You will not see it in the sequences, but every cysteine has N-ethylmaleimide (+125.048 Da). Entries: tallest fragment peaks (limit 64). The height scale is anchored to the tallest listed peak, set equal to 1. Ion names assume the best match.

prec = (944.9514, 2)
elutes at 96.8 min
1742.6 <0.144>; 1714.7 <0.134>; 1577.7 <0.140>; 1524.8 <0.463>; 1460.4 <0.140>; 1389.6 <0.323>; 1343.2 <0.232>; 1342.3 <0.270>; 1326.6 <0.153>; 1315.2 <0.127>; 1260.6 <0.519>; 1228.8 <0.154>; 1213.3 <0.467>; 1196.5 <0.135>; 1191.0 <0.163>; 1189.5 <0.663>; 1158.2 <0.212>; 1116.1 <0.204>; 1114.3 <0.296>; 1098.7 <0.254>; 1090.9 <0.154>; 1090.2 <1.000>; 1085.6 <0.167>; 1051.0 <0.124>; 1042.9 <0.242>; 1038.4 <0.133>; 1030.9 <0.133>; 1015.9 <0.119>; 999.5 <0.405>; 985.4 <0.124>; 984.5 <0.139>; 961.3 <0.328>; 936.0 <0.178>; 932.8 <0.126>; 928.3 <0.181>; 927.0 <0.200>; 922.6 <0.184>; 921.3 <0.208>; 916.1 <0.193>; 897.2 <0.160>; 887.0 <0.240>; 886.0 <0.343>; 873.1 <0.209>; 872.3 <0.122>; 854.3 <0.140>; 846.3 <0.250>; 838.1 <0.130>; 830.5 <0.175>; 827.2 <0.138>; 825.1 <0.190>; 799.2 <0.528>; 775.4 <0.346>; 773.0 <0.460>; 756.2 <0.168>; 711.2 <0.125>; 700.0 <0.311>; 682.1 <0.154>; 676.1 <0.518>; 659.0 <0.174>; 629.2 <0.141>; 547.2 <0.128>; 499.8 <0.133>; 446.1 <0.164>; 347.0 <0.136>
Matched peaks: 347.0 [y3], 446.1 [y4], 547.2 [y5], 676.1 [y6], 775.4 [y7], 846.3 [y8], 961.3 [y9], 1090.2 [y10], 1189.5 [y11], 1260.6 [y12], 1389.6 [y13], 1460.4 [y14], 629.2 [b6], 700.0 [b7], 799.2 [b8], 928.3 [b9], 1114.3 [b11], 1213.3 [b12], 1342.3 [b13], 1742.6 [b17], 682.1 [b7-H2O], 936.0 [precursor-H2O++], 1343.2 [b13 isotope]
Suggested sequence: VEEAAEAVEDAVETVAEK
How sure: 99%
Next best: nothing close
Modified residues: none; Molecular formula: C79H129N19O34; Calculated monoisotopic mass: 1887.8949 Da; Error: -3.5 ppm; Share of listed intensity explained: 49%; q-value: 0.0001; Measured neutral mass: 1887.888 Da; Order taken from the database: V1-A4, A16-E17

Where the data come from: Protein digestion was performed with trypsin. Fragmentation by CID; spectra measured on Orbitrap Fusion Lumos. Fragment m/z values are accurate only to about 0.5.